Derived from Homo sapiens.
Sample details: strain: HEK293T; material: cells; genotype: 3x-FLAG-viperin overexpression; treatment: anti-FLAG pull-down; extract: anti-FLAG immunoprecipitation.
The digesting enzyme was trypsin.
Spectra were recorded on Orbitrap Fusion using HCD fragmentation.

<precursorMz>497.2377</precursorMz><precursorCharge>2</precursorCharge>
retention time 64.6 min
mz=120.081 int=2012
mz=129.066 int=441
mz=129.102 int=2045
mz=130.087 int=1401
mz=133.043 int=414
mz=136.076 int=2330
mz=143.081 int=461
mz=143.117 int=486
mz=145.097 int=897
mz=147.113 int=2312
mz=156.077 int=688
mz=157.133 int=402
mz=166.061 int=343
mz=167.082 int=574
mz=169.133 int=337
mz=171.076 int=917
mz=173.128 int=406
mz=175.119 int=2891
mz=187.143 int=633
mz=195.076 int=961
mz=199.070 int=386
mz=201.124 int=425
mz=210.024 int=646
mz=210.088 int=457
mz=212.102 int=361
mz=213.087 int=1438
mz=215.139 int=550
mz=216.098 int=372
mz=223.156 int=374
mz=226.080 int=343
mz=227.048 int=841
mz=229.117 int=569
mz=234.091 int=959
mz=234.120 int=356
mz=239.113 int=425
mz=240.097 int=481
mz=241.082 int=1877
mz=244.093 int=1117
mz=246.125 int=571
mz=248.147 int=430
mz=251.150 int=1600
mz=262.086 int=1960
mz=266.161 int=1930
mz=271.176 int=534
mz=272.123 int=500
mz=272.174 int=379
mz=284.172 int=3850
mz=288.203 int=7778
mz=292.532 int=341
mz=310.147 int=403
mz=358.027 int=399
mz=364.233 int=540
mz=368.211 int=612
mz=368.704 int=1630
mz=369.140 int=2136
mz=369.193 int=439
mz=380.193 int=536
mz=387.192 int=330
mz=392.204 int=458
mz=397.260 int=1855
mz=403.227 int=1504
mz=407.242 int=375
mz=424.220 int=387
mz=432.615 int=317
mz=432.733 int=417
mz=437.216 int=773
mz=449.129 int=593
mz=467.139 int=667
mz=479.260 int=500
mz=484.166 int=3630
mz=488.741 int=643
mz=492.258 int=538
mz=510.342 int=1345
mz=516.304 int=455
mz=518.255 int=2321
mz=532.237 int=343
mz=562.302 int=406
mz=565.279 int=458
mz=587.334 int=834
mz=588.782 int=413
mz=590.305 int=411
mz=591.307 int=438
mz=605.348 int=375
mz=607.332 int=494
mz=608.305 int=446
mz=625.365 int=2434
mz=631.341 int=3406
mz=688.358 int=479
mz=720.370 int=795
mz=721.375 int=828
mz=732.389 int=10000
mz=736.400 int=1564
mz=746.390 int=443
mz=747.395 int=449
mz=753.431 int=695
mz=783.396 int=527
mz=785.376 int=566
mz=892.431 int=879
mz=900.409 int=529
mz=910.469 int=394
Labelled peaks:
175.119	y1 +R
288.203	y2 +L
403.227	y3 +D
518.255	y4 +D
631.341	y5 +L
732.389	y6 +T
262.086	b2 +TC[+57.0215]
271.176	y2-NH3
234.091	a2
133.043	Imm-C(cam)
Likeliest peptide: TC[+57.0215]TLDDLR
Confidence in the match: 0.99
Mods: carbamidomethylation on C2; Chemical formula: C39H68N12O16S; Matched intensity: 30%; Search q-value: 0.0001; From protein: Intermembrane lipid transfer protein VPS13C (VPS13C, Q709C8); Protein positions: 1997-2004; Organism: Homo sapiens; Residues whose order the peaks leave open: T1-C2